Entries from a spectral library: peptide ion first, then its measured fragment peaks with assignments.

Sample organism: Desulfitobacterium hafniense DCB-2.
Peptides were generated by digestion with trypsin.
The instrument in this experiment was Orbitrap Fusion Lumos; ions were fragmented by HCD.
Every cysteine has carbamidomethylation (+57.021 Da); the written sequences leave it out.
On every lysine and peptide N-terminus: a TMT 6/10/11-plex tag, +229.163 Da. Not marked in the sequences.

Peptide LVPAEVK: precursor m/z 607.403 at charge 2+
    mz: 110.072; rel: 96
    mz: 120.081; rel: 17
    mz: 136.076; rel: 16
    mz: 141.103; rel: 25; annotation: int. PA-CO
    mz: 167.093; rel: 10
    mz: 169.098; rel: 47; annotation: int. PA
    mz: 173.150; rel: 25
    mz: 175.120; rel: 14
    mz: 175.157; rel: 21
    mz: 176.160; rel: 44
    mz: 178.253; rel: 59
    mz: 186.154; rel: 20
    mz: 188.160; rel: 60
    mz: 197.129; rel: 10; annotation: int. VP
    mz: 201.088; rel: 12; annotation: int. AE
    mz: 218.151; rel: 13
    mz: 229.168; rel: 16
    mz: 229.187; rel: 18
    mz: 230.171; rel: 758; annotation: whole tag
    mz: 230.178; rel: 33
    mz: 298.141; rel: 99; annotation: int. PAE
    mz: 315.261; rel: 337; annotation: a1
    mz: 317.220; rel: 12
    mz: 342.253; rel: 13
    mz: 342.272; rel: 45
    mz: 343.256; rel: 837; annotation: b1
    mz: 345.199; rel: 11
    mz: 369.215; rel: 24
    mz: 376.278; rel: 281; annotation: y1
    mz: 386.744; rel: 21; annotation: y5 2+
    mz: 397.210; rel: 57; annotation: int. VPAE
    mz: 398.335; rel: 10
    mz: 414.330; rel: 159; annotation: a2
    mz: 425.737; rel: 14
    mz: 433.300; rel: 18
    mz: 442.325; rel: 536; annotation: b2
    mz: 457.736; rel: 15
    mz: 475.347; rel: 189; annotation: y2
    mz: 488.258; rel: 13
    mz: 490.322; rel: 14
    mz: 496.280; rel: 13
    mz: 530.352; rel: 30
    mz: 530.956; rel: 18
    mz: 531.290; rel: 16
    mz: 539.377; rel: 12; annotation: b3
    mz: 543.316; rel: 16
    mz: 548.276; rel: 12
    mz: 559.332; rel: 12
    mz: 579.335; rel: 11
    mz: 582.420; rel: 12; annotation: a4
    mz: 586.378; rel: 24; annotation: y3-H2O
    mz: 594.283; rel: 28
    mz: 601.343; rel: 16
    mz: 604.390; rel: 115; annotation: y3
    mz: 610.416; rel: 29; annotation: b4
    mz: 614.353; rel: 47
    mz: 615.353; rel: 58
    mz: 618.361; rel: 21
    mz: 666.332; rel: 12
    mz: 675.427; rel: 84; annotation: y4
    mz: 684.380; rel: 12
    mz: 685.413; rel: 13
    mz: 693.350; rel: 10
    mz: 711.464; rel: 20; annotation: a5
    mz: 739.458; rel: 96; annotation: b5
    mz: 741.400; rel: 28
    mz: 754.469; rel: 20; annotation: y5-H2O
    mz: 772.480; rel: 1000; annotation: y5
    mz: 780.375; rel: 37
    mz: 807.393; rel: 12
    mz: 810.532; rel: 11; annotation: a6
    mz: 814.466; rel: 12
    mz: 838.527; rel: 38; annotation: b6
    mz: 865.468; rel: 13
    mz: 871.549; rel: 182; annotation: y6
    mz: 984.633; rel: 49
    mz: 1038.650; rel: 13
    mz: 1055.672; rel: 157
    mz: 1056.670; rel: 230
    mz: 1059.678; rel: 62
P(correct): 99%